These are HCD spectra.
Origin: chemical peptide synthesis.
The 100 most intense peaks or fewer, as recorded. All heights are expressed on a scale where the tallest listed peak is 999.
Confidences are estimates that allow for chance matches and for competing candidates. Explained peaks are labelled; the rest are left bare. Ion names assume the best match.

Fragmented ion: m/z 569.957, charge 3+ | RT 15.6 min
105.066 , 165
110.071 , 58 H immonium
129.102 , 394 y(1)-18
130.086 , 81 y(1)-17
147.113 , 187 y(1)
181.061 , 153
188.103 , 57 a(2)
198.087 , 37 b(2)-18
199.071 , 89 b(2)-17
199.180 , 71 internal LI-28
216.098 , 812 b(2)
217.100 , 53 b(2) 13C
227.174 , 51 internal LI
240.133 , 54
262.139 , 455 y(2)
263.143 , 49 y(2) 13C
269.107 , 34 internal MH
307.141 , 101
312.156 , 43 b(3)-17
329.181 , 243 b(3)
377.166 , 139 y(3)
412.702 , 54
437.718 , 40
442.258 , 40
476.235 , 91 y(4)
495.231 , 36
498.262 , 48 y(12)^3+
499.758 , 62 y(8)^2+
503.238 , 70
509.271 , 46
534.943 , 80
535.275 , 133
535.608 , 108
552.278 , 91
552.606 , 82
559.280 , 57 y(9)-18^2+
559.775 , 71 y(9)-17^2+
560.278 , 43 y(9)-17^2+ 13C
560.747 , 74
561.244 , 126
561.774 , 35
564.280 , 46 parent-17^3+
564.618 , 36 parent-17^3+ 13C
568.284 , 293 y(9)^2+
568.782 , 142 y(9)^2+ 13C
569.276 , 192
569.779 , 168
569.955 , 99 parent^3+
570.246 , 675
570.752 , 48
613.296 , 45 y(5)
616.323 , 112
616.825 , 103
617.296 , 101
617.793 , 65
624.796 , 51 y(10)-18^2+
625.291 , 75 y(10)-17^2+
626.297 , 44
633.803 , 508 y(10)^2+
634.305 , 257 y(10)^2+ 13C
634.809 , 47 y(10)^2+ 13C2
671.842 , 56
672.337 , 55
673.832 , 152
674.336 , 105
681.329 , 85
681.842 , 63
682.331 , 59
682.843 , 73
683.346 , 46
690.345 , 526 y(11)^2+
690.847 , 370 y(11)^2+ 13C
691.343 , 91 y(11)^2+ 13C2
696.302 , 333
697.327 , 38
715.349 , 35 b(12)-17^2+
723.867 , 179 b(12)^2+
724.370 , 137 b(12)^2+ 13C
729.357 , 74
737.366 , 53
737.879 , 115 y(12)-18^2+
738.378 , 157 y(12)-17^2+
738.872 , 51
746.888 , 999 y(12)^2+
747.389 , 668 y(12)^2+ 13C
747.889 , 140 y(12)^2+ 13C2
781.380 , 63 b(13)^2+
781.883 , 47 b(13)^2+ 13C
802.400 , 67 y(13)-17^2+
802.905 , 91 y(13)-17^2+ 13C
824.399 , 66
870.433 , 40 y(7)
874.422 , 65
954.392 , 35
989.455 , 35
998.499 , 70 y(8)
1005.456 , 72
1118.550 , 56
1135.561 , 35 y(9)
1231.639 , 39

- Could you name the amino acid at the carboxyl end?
  Lysine (K).

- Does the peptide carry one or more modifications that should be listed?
  None to report.

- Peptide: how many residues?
  A total of 14 residues.

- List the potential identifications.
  {"SQLIMHQRTHVDDK": 0.99}